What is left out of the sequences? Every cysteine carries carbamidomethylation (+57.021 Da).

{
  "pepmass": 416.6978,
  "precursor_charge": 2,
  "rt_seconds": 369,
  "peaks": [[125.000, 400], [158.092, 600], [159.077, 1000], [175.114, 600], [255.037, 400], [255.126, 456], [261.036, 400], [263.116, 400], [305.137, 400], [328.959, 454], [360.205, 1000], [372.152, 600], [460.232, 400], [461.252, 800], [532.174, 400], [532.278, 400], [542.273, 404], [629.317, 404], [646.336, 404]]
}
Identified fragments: 159.077 (a2); 360.205 (y3); 461.252 (y4); 158.092 (y1-17); 175.114 (y1); 372.152 (b4); 629.317 (y6-17); 646.336 (y6); 532.278 (y5)
Shortlist:
1. DANATANR	very strong, 99%
PTMs: none
Theoretical neutral mass: 831.3835 Da
Error: -2.9 ppm
Matched intensity: 59%
Bonds covered: 5 of 7
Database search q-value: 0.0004
Order taken from the database: D1-A2, A6-N7

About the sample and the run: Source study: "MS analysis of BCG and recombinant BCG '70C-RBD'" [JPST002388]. Sample conditions: organism: Mycobacterium bovis BCG; medium: Sauton medium; extract: SDS-PAGE gel band, in-gel trypsin digest. Enzyme: trypsin. Mass spectrometer used: TripleTOF 5600.